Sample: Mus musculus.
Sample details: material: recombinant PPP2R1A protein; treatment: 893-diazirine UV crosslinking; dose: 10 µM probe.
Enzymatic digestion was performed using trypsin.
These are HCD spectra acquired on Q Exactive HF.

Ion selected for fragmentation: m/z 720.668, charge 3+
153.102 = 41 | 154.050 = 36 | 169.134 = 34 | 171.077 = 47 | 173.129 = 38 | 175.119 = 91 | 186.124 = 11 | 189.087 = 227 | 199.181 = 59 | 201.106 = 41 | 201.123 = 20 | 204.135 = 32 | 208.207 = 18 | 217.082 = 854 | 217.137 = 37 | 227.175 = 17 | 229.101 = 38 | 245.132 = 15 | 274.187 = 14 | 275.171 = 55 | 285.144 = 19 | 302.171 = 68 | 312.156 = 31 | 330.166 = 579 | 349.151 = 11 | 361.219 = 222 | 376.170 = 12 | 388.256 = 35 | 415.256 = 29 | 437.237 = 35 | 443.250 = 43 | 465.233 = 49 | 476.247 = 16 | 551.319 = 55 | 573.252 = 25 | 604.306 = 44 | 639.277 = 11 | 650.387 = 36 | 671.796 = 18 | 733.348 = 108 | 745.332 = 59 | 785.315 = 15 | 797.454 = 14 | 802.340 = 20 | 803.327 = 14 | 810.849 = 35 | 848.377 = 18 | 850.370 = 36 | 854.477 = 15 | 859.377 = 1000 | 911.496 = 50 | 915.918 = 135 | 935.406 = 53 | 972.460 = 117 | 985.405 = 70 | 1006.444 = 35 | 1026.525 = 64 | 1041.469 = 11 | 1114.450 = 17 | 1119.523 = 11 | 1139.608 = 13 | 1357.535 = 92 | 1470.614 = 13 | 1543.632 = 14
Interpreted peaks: nothing assigned
Matches: unassigned
Measured neutral mass: 2158.982 Da